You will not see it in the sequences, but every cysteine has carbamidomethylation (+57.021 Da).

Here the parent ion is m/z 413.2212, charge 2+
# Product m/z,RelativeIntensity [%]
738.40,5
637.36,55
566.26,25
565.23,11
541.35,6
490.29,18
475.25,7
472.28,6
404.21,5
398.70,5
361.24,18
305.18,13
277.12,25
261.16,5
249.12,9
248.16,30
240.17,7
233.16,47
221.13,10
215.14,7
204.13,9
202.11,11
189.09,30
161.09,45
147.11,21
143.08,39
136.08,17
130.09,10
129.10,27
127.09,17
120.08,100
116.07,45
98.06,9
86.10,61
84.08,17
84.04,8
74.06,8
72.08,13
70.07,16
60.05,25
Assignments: y1 147.11 | y2 248.16 | y3 361.24 | y4 490.29 | y5 637.36 | y6 738.40 | b2 189.09 | y1-18 129.10 | y1-17 130.09 | y4-18 472.28 | a1 60.05 | a2 161.09 | p-18^2 404.21 | IT internal 215.14 | TF-28 internal 221.13 | TF internal 249.12 | FE internal 277.12 | Imm-T 74.06 | Imm-E-18 84.04 | Imm-K-17 84.08 | Imm-L/I 86.10 | Imm-F 120.08
Likeliest peptide: STFEITK (99%)
Formula: C37H60N8O13; Calculated mass: 824.4280 Da; Mass error: -0.2 ppm; Intensity explained: 64%; Cleavages seen: 6 of 6; Organism: Flavobacterium johnsoniae; Precursor neutral mass: 824.428 Da; Residues whose order the peaks leave open: none

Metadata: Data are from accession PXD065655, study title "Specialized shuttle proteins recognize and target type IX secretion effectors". Taxon: Flavobacterium johnsoniae. Proteolytic enzyme: trypsin. Acquired on Q Exactive Plus. These are deconvoluted peaks, so an ion of higher charge, the precursor included, can appear at its 1+ m/z.